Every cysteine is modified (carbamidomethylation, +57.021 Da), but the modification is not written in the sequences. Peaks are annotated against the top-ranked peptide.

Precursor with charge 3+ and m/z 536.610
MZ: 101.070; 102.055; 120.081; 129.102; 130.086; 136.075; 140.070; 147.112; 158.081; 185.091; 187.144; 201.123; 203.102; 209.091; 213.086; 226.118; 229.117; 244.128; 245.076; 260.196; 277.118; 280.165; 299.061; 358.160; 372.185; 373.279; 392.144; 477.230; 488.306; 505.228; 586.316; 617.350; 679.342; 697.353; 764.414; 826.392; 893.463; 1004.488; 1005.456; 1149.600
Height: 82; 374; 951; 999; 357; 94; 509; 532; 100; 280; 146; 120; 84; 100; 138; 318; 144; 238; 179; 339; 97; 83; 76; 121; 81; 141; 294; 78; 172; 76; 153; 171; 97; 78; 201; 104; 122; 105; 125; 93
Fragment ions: 147.112: y1, 260.196: y2, 373.279: y3, 187.144: y3(2+), 488.306: y4, 617.350: y5, 764.414: y6, 893.463: y7, 1149.600: y9, 129.102: y1-H2O, 130.086: y1-NH3, 1004.488: y8-NH3, 213.086: b2-H2O, 697.353: b6-H2O, 826.392: b7-H2O, 102.055: a1, 203.102: a2, 201.123: internal ID-CO, 229.117: internal ID, 244.128: internal DK, 245.076: internal ED, 277.118: internal EF, 358.160: internal EDI, 372.185: internal DKQ, 392.144: internal FED, 505.228: internal FEDI, 101.070: imm(Q), 120.081: imm(F)
Best match: ETIDKQEFEDIIK
Confidence in the match: high, 99%
Formula: C71H114N16O26
Bonds covered: 8 of 12
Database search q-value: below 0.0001
Order not shown by the fragments: E1-D4, K5-Q6

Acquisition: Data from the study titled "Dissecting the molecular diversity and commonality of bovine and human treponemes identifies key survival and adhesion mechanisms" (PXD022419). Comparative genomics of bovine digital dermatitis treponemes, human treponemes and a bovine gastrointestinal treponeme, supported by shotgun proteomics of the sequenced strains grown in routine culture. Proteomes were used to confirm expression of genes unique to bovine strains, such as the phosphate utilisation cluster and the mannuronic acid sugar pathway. Experimental condition: material: cell pellet. Proteins were digested with trypsin. The instrument in this experiment was Q Exactive.